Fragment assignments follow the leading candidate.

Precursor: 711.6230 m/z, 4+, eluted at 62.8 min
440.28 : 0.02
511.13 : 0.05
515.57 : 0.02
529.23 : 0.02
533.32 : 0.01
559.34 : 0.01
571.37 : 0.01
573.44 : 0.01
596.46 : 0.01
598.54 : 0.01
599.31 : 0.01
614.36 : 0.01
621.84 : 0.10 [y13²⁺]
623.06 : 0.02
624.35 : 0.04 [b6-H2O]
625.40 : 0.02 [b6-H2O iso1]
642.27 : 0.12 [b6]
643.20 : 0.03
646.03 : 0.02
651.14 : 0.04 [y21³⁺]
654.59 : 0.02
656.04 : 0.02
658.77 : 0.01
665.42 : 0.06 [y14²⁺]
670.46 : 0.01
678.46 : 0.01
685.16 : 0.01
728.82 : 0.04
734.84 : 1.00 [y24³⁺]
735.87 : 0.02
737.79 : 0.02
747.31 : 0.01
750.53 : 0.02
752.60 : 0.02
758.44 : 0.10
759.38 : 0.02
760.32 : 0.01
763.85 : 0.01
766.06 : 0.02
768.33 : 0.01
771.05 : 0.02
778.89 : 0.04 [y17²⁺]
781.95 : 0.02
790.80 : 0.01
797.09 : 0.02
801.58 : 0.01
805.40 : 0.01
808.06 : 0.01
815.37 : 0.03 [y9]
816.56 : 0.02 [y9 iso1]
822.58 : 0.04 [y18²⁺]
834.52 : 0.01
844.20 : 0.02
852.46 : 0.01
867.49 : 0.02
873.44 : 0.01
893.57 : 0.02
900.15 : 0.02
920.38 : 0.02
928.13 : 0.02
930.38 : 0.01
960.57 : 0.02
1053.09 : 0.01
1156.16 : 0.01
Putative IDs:
- LSLWAAPPGPPLSGGLSPDSKPGGAPSSSR, probability 0.99
Formula: C126H199N35O40
Calculated mass: 2842.4614 Da
Explained intensity: 61%
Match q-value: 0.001
Precursor neutral mass: 2842.463 Da
Residues whose order the peaks leave open: L1-A6, P7-G9, P10-L12, G14-L16, P18-K21, P22-R30

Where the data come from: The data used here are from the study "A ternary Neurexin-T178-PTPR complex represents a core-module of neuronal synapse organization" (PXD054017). The study covers Mus musculus and Rattus norvegicus. The sample: material: brain membrane fraction; genotype: NRX3 knockout; treatment: affinity purification with anti-NRX3; method: Orbitrap Elite, CID top10. For digestion, trypsin was used. Precursor fragmentation: CID. The fragment scans are low resolution (about ±0.5 m/z).